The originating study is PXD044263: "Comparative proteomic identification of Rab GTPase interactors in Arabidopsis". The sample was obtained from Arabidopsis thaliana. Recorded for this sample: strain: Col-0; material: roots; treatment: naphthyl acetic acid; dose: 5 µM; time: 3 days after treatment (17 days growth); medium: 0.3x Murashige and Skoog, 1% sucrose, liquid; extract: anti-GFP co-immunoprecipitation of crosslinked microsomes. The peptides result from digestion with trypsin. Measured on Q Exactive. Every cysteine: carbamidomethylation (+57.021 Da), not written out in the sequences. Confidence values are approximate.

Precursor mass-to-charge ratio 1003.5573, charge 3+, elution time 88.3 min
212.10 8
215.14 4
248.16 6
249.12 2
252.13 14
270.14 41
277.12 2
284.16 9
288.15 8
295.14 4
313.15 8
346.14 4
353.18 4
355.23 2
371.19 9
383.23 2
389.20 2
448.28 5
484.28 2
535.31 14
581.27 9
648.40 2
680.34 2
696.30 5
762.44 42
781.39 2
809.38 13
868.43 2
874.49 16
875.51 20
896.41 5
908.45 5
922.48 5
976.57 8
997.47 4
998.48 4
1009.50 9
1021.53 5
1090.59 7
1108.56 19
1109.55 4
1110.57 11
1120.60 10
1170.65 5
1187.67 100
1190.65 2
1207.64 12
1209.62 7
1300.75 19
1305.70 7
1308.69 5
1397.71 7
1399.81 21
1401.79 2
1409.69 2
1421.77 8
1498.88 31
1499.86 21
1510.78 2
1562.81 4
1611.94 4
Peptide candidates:
1. LSSLTSLDLSENHIVVLPNTIGGLSSLTK [secure]
Elemental formula: C132H226N34O45; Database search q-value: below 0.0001; Neutral mass: 3007.650 Da; Order taken from the database: L1-S3, L4-H13, S26-L27, T28-K29
Peak identities: 1187.67 = y12 | 762.44 = y8 | 270.14 = b3-H2O | 1498.88 = y15 | 1399.81 = y14 | 875.51 = y9 | 1300.75 = y13 | 535.31 = y5 | 288.15 = b3 | 212.10 = int. PN | 976.57 = y10 | 313.15 = int. PNT | 1397.71 = b13 | 1090.59 = y11 | 248.16 = y2 | 448.28 = y4 | 1170.65 = y12-NH3 | 215.14 = int. LT | 1611.94 = y16 | 295.14 = int. PNT-H2O | 383.23 = b4-H2O | 1510.78 = b14 | 389.20 = int. SSLT | 484.28 = b5-H2O | 648.40 = y6